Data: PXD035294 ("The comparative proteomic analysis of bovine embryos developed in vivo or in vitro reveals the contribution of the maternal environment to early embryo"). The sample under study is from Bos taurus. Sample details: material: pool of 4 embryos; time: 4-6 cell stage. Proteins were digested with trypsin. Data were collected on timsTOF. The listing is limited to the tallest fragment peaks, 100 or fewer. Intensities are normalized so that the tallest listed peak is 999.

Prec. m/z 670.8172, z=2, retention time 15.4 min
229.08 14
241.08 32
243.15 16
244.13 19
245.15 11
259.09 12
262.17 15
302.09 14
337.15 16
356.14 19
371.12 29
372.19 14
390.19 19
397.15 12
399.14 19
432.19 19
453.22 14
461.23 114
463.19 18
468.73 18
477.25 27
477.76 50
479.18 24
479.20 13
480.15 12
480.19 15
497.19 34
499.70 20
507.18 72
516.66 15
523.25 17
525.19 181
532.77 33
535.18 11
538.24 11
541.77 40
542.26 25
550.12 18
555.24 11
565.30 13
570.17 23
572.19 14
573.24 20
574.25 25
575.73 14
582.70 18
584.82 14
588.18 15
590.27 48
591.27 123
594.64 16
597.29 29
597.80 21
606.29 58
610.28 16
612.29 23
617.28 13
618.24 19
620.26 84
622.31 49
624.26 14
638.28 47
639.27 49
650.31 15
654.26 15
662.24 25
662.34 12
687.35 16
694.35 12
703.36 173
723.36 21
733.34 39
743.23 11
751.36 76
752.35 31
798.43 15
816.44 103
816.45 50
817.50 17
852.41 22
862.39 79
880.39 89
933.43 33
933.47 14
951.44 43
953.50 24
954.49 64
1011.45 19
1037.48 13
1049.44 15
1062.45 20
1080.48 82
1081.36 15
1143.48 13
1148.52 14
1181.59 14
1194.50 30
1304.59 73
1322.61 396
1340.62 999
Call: EEEHILEAENK
Probability correct: 0.99
PTMs: none; Explained intensity: 59%; Backbone bonds with an ion: 10 of 10; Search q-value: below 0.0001; Protein: B-cell receptor-associated protein 29 (BCAP29, Q32KL9); Residues: 168-178
Peak labels: parent 1340.62 | b4 525.19 | y6 703.36 | y4 461.23 | b7 880.39 | b5-H2O 620.26 | b9 1080.48 | b7-H2O 862.39 | b6 751.36 | b4-H2O 507.18 | y10^2 606.29 | y7 816.45 | y5 590.27 | b5 638.28 | b8 951.44 | y9^2 541.77 | b6-H2O 733.34 | a4 497.19 | b8-H2O 933.43 | y9-H2O^2 532.77 | b2-H2O 241.08 | b10 1194.50 | y10-H2O^2 597.29 | y8^2 477.25 | y8 953.50 | a7 852.41 | y5-NH3 573.24 | b9-H2O 1062.45 | y2-NH3 244.13 | y8-NH3^2 468.73 | a5 610.28 | y7-H2O 798.43 | y3-H2O 372.19 | b2 259.09